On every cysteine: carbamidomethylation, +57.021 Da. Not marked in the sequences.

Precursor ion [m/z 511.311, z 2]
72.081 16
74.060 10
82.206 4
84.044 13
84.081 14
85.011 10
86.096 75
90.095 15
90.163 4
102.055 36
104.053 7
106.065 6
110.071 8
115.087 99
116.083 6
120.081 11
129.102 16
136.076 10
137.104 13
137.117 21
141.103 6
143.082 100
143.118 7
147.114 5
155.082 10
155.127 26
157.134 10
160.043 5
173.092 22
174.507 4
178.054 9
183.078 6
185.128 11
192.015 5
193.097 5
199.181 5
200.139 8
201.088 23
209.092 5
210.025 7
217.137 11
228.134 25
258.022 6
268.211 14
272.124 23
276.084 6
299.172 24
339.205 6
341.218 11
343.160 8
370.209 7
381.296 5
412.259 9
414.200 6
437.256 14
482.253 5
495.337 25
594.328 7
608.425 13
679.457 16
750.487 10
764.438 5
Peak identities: imm E-H2O (84.04) | imm L/I (86.10) | imm E (102.06) | a_2 (115.09) | y_1-H2O (137.12) | b_2 (143.08) | y_1 (155.13) | int. AI-CO (157.13) | int. AE-CO (173.09) | int. AE-H2O (183.08) | int. AI (185.13) | int. IN-CO (200.14) | int. AE (201.09) | int. IN (228.13) | y_2 (268.21) | b_3 (272.12) | int. AIN (299.17) | int. INI (341.22) | b_4 (343.16) | int. AAIN (370.21) | y_3 (381.30) | int. AINI (412.26) | b_5 (414.20) | y_4 (495.34) | y_5 (608.43) | y_6 (679.46) | y_7 (750.49)
Leading candidate: AAEAAINILK[+8.0142], very high, 99%
Mods: a heavy SILAC label on K10 | Molecular formula: C39[13C]6H80N10[15N]2O14 | Bond coverage: 8 of 9 | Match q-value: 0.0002 | Species: Homo sapiens | Measured neutral mass: 1020.607 Da | Order not shown by the fragments: none

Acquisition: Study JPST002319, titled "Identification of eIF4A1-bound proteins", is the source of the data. The sample was obtained from Homo sapiens. The study identifies proteins bound to the translation initiation factor eIF4A1 in HEK293 cells. Lysates from unlabelled naive cells and heavy-labelled cells expressing SBP-tagged eIF4A1 were subjected to streptavidin pulldown and pooled for a single SILAC LC-MS/MS analysis. Sample details: strain: HEK293; material: cells; extract: streptavidin pulldown; silac mix: light naive cells vs heavy SBP-tagged eIF4A1-expressing cells. Proteolytic enzyme: trypsin. MS/MS acquired on Q Exactive.